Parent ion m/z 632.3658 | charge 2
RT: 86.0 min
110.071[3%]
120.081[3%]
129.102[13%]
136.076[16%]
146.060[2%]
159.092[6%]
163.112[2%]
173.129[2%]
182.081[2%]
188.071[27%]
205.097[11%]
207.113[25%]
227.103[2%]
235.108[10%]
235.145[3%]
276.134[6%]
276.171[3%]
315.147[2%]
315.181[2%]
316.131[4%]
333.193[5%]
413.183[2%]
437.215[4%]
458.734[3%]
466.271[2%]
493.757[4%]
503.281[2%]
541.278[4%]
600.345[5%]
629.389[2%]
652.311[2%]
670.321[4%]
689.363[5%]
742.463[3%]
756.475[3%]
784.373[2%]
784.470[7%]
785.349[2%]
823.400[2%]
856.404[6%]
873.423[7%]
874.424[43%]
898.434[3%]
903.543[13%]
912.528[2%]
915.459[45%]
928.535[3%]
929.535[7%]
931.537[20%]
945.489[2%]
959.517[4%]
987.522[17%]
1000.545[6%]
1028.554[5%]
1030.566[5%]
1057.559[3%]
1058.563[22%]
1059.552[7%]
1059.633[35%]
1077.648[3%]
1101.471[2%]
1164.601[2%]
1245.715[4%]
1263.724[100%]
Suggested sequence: RSLKDALFKW - 90%
Modified residues: none
Theoretical neutral mass: 1262.7135 Da
Matched intensity: 37%
Protein: Ubiquitin carboxyl-terminal hydrolase 8 (USP8, P40818)
Observed mass: 1262.717 Da
Order not fixed by the main ion series: R1-D5, A6-L7
Identified fragments: F immonium at 120.081 | W immonium at 159.092 | y(1) at 205.097 | y(2)-18 at 315.181 | y(2) at 333.193 | b(8)^2 at 466.271 | b(5) at 600.345 | a(7) at 756.475 | b(7) at 784.470 | a(8) at 903.543 | b(8) at 931.537 | b(9) at 1059.633 | precursor at 1263.724

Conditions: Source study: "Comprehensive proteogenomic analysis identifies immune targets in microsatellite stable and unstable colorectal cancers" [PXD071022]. The sample under study is from Homo sapiens. Conditions of this sample: material: primary tumor tissue (colon); clinical group: colorectal adenocarcinoma; extract: HLA class I peptides (W6/32 immunoprecipitation). The workflow contained no protease digestion step. The measurements were made on Orbitrap Ascend.